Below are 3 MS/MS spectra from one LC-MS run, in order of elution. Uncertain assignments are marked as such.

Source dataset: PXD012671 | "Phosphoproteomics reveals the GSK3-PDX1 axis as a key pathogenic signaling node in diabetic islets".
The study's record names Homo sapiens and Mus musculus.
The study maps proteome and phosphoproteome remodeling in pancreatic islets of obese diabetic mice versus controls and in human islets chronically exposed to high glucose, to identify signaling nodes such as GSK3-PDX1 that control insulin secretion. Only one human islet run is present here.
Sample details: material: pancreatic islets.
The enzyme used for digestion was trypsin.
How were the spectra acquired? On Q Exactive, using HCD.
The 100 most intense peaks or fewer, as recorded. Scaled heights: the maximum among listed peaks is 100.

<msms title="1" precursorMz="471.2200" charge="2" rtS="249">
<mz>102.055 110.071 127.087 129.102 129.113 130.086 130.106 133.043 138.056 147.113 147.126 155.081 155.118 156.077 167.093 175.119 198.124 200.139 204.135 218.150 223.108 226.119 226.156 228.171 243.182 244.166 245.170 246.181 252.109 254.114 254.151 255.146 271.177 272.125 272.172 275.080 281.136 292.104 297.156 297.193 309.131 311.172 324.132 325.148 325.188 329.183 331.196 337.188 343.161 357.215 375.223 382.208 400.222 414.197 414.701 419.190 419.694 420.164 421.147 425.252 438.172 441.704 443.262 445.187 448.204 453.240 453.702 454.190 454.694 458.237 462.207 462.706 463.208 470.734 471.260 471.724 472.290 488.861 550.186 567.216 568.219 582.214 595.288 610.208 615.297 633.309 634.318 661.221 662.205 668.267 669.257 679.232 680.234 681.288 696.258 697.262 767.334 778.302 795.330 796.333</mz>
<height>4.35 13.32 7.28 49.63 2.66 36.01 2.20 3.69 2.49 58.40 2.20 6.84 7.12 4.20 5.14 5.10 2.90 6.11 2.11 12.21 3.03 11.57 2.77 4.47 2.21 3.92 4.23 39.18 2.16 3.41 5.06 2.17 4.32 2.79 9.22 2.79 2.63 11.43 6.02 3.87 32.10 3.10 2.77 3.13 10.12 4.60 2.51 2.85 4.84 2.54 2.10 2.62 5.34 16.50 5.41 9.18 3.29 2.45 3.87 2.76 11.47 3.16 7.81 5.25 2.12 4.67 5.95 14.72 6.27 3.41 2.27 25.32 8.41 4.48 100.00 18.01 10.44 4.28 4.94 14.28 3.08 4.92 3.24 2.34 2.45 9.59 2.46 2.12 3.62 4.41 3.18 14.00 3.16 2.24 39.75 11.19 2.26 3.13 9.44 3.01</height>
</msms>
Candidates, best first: {"NH(cam)EEEVK": "more likely than not, 70%"}
Interpreted peaks:
| m/z | ion |
|---|---|
| 147.11 | y1 |
| 246.18 | y2 |
| 375.22 | y3 |
| 633.31 | y5 |
| 414.20 | y6++ |
| 309.13 | b2 |
| 438.17 | b3 |
| 567.22 | b4 |
| 696.26 | b5 |
| 795.33 | b6 |
| 129.10 | y1-H2O |
| 130.09 | y1-NH3 |
| 228.17 | y2-H2O |
| 357.22 | y3-H2O |
| 615.30 | y5-H2O |
| 292.10 | b2-NH3 |
| 420.16 | b3-H2O |
| 421.15 | b3-NH3 |
| 550.19 | b4-NH3 |
| 679.23 | b5-NH3 |
| 778.30 | b6-NH3 |
| 281.14 | a2 |
| 668.27 | a5 |
| 767.33 | a6 |
| 462.71 | prec-NH3++ |
| 324.13 | int H(cam)E |
| 582.21 | int H(cam)EEE |
| 102.06 | imm E |
| 110.07 | imm H |
| 130.11 | y1-H2O isotope |
| 414.70 | y6++ isotope |
| 463.21 | prec-NH3++ isotope |
| 568.22 | b4 isotope |
| 634.32 | y5 isotope |
| 680.23 | b5-NH3 isotope |
| 697.26 | b5 isotope |
| 796.33 | b6 isotope |

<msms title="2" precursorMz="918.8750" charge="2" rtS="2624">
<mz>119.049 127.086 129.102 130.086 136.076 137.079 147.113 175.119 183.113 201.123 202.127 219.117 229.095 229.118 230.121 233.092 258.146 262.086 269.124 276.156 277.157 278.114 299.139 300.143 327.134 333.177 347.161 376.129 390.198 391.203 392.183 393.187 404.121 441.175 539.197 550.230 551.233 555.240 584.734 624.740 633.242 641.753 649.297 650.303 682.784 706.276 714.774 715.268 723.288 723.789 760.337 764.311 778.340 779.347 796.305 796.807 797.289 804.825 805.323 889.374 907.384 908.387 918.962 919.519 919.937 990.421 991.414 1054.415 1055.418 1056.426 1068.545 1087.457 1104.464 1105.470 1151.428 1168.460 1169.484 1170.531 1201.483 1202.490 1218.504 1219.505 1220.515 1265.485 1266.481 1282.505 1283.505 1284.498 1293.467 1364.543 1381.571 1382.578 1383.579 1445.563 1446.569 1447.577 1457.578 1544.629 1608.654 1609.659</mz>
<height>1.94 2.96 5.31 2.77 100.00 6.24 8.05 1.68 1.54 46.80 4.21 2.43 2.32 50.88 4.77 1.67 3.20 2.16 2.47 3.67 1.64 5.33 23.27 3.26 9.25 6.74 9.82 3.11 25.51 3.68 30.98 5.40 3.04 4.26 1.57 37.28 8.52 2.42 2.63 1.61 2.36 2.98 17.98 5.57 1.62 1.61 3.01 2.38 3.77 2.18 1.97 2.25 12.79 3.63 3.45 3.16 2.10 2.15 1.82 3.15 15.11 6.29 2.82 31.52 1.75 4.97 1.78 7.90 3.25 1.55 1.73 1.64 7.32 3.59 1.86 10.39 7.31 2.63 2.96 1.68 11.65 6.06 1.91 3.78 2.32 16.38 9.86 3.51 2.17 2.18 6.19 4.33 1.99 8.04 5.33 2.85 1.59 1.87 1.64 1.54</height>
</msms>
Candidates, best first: {"DIYYNNM(ox)EEVC(cam)GGEK": "almost certain, 99%"}
Chemical formula: C76H113N19O30S2
Mass error: +0.7 ppm
Interpreted peaks:
| m/z | ion |
|---|---|
| 147.11 | y1 |
| 276.16 | y2 |
| 333.18 | y3 |
| 390.20 | y4 |
| 550.23 | y5 |
| 649.30 | y6 |
| 778.34 | y7 |
| 907.38 | y8 |
| 1054.42 | y9 |
| 1168.46 | y10 |
| 584.73 | y10++ |
| 1282.51 | y11 |
| 641.75 | y11++ |
| 1445.56 | y12 |
| 723.29 | y12++ |
| 804.83 | y13++ |
| 229.12 | b2 |
| 392.18 | b3 |
| 555.24 | b4 |
| 129.10 | y1-H2O |
| 130.09 | y1-NH3 |
| 258.15 | y2-H2O |
| 760.34 | y7-H2O |
| 889.37 | y8-H2O |
| 990.42 | y9-CH4SO |
| 1104.46 | y10-CH4SO |
| 1151.43 | y10-NH3 |
| 1218.50 | y11-CH4SO |
| 1265.49 | y11-NH3 |
| 633.24 | y11-NH3++ |
| 1381.57 | y12-CH4SO |
| 714.77 | y12-NH3++ |
| 1544.63 | y13-CH4SO |
| 796.31 | y13-NH3++ |
| 201.12 | a2 |
| 229.10 | int NN |
| 262.09 | int NM(ox) |
| 277.16 | int IY |
| 278.11 | int YN |
| 299.14 | int YY-CO |
| 327.13 | int YY |
| 376.13 | int NNM(ox) |
| 404.12 | int C(cam)GGE |
| 441.18 | int YYN |
| 136.08 | imm Y |
| 137.08 | imm Y isotope |
| 202.13 | a2 isotope |
| 230.12 | b2 isotope |
| 300.14 | int YY-CO isotope |
| 391.20 | y4 isotope |
| 393.19 | b3 isotope |
| 551.23 | y5 isotope |
| 650.30 | y6 isotope |
| 723.79 | y12++ isotope |
| 779.35 | y7 isotope |
| 796.81 | y13-NH3++ isotope |
| 805.32 | y13++ isotope |
| 908.39 | y8 isotope |
| 1055.42 | y9 isotope |
| 1056.43 | y9 2nd isotope |
| 1105.47 | y10-CH4SO isotope |
| 1219.51 | y11-CH4SO isotope |
| 1220.52 | y11-CH4SO 2nd isotope |
| 1266.48 | y11-NH3 isotope |
| 1283.51 | y11 isotope |
| 1284.50 | y11 2nd isotope |
| 1382.58 | y12-CH4SO isotope |
| 1383.58 | y12-CH4SO 2nd isotope |
| 1446.57 | y12 isotope |
| 1447.58 | y12 2nd isotope |

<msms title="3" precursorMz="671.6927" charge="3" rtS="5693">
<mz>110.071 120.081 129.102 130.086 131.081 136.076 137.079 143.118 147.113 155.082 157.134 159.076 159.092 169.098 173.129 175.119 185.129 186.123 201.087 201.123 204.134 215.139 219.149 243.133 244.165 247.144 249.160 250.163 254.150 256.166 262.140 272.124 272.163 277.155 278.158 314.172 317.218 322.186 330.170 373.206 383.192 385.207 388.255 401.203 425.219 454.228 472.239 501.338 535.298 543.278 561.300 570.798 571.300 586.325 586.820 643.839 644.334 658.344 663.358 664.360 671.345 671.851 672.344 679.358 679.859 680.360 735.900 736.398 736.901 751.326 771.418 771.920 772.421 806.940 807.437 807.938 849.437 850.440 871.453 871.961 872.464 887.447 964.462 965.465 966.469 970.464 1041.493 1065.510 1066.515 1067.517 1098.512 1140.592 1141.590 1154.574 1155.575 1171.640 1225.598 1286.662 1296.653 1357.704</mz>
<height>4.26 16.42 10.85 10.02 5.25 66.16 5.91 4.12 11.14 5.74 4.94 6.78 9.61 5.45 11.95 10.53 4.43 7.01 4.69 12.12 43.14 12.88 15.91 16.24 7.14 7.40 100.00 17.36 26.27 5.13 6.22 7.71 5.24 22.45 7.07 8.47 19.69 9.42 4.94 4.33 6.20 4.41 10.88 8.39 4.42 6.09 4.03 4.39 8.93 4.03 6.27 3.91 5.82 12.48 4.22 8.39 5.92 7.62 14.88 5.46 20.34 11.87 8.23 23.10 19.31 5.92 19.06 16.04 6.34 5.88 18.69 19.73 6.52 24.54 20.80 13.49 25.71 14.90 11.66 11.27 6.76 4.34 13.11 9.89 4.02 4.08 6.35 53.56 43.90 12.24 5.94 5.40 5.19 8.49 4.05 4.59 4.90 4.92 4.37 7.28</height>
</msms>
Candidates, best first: none found